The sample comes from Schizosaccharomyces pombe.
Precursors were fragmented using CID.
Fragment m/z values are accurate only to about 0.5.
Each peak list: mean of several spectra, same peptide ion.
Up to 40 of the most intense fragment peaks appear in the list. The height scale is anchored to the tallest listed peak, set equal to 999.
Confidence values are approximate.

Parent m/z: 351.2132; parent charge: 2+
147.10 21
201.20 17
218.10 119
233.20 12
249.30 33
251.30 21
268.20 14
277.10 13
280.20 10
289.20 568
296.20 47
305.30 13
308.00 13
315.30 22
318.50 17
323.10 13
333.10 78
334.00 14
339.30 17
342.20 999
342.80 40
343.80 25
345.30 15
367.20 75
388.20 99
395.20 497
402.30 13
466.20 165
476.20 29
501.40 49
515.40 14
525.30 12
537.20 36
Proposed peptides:
1. EAIVAAK, 0.99
Chemical formula: C31H56N8O10; Bonds covered: 5 of 6; Organism: Schizosaccharomyces pombe; Order taken from the database: E1-A2
Peak assignments:
147.10 21 y1
201.20 17 n/a
218.10 119 y2
233.20 12 n/a
249.30 33 n/a
251.30 21 y5 2+
268.20 14 n/a
277.10 13 n/a
280.20 10 n/a
289.20 568 y3
296.20 47 b3-H2O
305.30 13 n/a
308.00 13 n/a
315.30 22 n/a
318.50 17 n/a
323.10 13 n/a
333.10 78 n/a
334.00 14 n/a
339.30 17 n/a
342.20 999 parent-H2O 2+
342.80 40 n/a
343.80 25 n/a
345.30 15 n/a
367.20 75 n/a
388.20 99 y4
395.20 497 b4-H2O
402.30 13 n/a
466.20 165 b5-H2O
476.20 29 n/a
501.40 49 y5
515.40 14 n/a
525.30 12 n/a
537.20 36 b6-H2O